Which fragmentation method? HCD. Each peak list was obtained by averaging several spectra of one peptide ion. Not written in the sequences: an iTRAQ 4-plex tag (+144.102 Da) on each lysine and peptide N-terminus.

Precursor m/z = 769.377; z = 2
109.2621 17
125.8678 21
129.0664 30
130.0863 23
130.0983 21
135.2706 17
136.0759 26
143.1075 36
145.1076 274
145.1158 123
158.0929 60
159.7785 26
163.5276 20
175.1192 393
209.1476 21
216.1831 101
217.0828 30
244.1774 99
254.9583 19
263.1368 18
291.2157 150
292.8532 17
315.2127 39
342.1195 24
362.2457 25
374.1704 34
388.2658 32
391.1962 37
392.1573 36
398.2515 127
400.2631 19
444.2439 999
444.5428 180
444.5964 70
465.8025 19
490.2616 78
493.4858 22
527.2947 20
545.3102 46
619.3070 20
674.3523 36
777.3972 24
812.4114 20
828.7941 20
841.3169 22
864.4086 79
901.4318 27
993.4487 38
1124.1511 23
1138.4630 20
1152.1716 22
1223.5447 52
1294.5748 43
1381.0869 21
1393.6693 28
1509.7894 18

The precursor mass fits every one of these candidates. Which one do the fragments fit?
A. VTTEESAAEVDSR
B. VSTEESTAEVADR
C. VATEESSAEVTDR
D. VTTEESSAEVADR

C: VATEESSAEVTDR.

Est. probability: 0.99
Peaks accounted for:
145.11 tag ion
158.09 y1-NH3
175.12 y1
216.18 a1
244.18 b1
315.21 b2
374.17 y3-NH3
388.27 a3
391.20 y3
398.25 b3-H2O
490.26 y4
527.29 b4-H2O
545.31 b4
619.31 y5
674.35 b5
864.41 y8
901.43 b8-H2O
993.45 y9
1223.54 y11
1294.57 y12